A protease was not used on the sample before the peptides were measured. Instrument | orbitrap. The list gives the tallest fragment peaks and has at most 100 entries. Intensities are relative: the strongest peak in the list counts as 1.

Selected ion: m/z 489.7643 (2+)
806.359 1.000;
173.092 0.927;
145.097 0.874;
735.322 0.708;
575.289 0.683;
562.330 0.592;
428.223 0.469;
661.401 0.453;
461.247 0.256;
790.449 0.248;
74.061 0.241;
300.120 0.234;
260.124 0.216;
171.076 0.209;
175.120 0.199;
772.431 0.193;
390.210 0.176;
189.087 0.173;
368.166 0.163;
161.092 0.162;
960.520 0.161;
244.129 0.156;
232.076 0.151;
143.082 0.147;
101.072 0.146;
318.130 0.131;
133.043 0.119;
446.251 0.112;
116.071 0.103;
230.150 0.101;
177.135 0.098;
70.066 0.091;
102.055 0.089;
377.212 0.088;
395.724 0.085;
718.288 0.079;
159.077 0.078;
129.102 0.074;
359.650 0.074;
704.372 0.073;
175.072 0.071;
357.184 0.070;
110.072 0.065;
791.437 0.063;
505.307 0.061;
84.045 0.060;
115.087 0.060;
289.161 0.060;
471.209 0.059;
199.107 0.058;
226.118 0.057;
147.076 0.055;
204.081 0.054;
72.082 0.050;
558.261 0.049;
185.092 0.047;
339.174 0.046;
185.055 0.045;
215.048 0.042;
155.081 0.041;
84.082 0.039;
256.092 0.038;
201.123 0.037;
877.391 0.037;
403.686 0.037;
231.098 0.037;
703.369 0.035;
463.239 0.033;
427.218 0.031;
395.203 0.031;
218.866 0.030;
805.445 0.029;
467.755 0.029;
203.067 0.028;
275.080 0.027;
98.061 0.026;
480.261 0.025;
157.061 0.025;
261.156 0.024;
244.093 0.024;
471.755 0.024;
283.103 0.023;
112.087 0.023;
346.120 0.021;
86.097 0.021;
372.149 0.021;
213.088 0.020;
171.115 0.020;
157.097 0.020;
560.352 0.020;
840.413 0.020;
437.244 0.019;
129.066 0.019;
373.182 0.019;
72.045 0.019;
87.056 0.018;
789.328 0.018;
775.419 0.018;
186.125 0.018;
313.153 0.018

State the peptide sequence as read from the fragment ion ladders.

Neutral precursor mass: 977.514 Da, from m/z 489.7643 at charge 2+.

y-ion series, C-terminus onward, starting at 19.018 (water plus a proton):
y1 175.120: +156.102 = R
y3 377.212: +202.092 = possibly A + M, or C + V, or T + T (order not shown)
y4 505.307: +128.095 = K
y5 562.330: +57.023 = G
y6 661.401: +99.071 = V
y7 790.449: +129.048 = E
From the final y ion to the full peptide (MH+): 188.07 = possibly G + M, or S + T (order not shown)

b ladder as read from the N-terminus, with a proton (1.007) as the base:
b2 189.087: +188.080 = possibly G + M, or S + T (order not shown)
b3 318.130: +129.043 = E
b 703.369: +385.239 = a stretch of undetermined residues
Delta mass, final b ion to full peptide (MH+ minus water): 257.14 = possibly E + K, or R + T (order not shown)

b 703.369 plus y 377.212 differs from the neutral mass plus two protons by 101.05 = T
b 703.369 plus y 175.120 differs from the neutral mass plus two protons by 101.04 = T

Together the steps give <gap 188.080>EVGKTTR, with each open stretch written as its mass.

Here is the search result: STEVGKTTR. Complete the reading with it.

- ST: calculated 188.080, observed 188.080
Peptide mass: 977.514 Da (calculated).

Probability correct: 0.99
Explained peaks:
imm(V): 72.082
imm(T): 74.061
imm(E-H2O): 84.045
imm(K-NH3): 84.082
imm(E): 102.055
imm(R-NH3): 112.087
a2: 161.092
b2-H2O: 171.076
y1: 175.120
b2: 189.087
b3-H2O: 300.120
b3: 318.130
y3: 377.212
y7++: 395.724
y8-H2O++: 437.244
y8++: 446.251
y4: 505.307
y5: 562.330
y6: 661.401
b7: 703.369
y7-H2O: 772.431
y7: 790.449